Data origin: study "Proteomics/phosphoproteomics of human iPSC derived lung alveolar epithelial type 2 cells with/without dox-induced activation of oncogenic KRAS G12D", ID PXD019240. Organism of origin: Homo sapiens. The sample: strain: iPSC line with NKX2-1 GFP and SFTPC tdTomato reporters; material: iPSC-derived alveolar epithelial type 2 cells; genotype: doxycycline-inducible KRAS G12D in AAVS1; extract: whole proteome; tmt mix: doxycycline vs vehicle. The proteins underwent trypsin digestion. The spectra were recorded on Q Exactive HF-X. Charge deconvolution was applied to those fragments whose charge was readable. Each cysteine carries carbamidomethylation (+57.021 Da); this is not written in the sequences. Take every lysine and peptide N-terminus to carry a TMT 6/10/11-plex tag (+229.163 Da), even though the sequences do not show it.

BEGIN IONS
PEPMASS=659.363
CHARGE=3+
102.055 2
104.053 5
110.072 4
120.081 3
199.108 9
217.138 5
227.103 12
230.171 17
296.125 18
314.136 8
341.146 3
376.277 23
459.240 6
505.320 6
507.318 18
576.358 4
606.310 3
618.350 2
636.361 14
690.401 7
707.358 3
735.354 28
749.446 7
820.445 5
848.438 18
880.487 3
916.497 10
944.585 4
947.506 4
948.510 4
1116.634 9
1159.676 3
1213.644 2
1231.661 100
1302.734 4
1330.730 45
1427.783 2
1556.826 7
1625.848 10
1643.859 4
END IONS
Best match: NDFEIVLPENAEK (very strong)
Formula: C83[13C]8H144N18[15N]2O28 | Theoretical neutral mass: 1975.0668 Da | Backbone bonds with an ion: 10 of 12 | Neutral mass: 1975.067 Da
Fragment ions: 102.06 (immonium E); 120.08 (immonium F); 230.17 (tag ion); 341.15 (internal PEN); 376.28 (y1); 459.24 (b2); 505.32 (y2); 576.36 (y3); 606.31 (b3); 690.40 (y4); 707.36 (a4); 735.35 (b4); 820.45 (a5); 848.44 (b5); 916.50 (y6); 947.51 (b6); 948.51 (b6 isotope)